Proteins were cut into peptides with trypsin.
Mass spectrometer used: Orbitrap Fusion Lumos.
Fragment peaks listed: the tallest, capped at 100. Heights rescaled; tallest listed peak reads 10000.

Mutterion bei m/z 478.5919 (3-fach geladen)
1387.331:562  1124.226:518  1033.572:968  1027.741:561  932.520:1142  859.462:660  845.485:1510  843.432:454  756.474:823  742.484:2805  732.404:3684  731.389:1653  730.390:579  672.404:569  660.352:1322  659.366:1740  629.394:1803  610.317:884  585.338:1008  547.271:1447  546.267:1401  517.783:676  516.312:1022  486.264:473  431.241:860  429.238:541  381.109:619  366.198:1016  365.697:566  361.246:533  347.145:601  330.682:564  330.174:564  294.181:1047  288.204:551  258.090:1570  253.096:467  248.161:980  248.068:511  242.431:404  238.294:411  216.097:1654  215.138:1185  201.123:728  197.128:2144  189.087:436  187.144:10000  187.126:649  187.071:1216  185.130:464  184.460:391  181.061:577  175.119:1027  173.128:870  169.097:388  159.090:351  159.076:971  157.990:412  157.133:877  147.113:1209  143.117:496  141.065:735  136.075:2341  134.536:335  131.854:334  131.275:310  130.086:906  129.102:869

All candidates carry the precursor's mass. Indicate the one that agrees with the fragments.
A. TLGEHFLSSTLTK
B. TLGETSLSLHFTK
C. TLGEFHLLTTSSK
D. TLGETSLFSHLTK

Selected: D, TLGETSLFSHLTK. In terms of matched b and y ions, the counts are 6 for A, 8 for B, 4 for C and 10 for D.

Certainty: secure, 99%
Peak identities:
y1-H2O	129.10
y1-NH3	130.09
y1	147.11
a2	187.14
b2-H2O	197.13
b2	215.14
y2	248.16
y3	361.25
y5	585.34
y11^2	610.32
y6	732.40
y7	845.49
y8	932.52
y9	1033.57